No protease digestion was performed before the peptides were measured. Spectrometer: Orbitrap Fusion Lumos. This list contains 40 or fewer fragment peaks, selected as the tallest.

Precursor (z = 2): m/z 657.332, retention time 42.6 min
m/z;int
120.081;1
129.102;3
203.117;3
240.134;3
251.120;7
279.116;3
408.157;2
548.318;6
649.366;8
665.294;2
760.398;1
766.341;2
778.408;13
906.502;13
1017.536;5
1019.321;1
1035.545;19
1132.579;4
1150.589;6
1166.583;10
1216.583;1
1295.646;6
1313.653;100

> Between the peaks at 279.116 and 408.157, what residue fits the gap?
The gap comes to 129.041. The residue that fits is glutamate (E), residue mass 129.043.

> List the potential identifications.
FMEKETPLRY
Match confidence: confident
Other possibilities: none close

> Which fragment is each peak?
y4 = 548.318, y5 +T = 649.366, y6 +E = 778.408, y7 +K = 906.502, y8 +E = 1035.545, y9 +M = 1166.583, b2 +FM = 279.116, b3 +E = 408.157, b5 +KE = 665.294, b6 +T = 766.341, b9 +PLR = 1132.579, y6-H2O = 760.398, y8-H2O = 1017.536, a2 = 251.120, precursor = 1313.653, F immonium = 120.081

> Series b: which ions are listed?
b2, b3, b5, b6 and b9.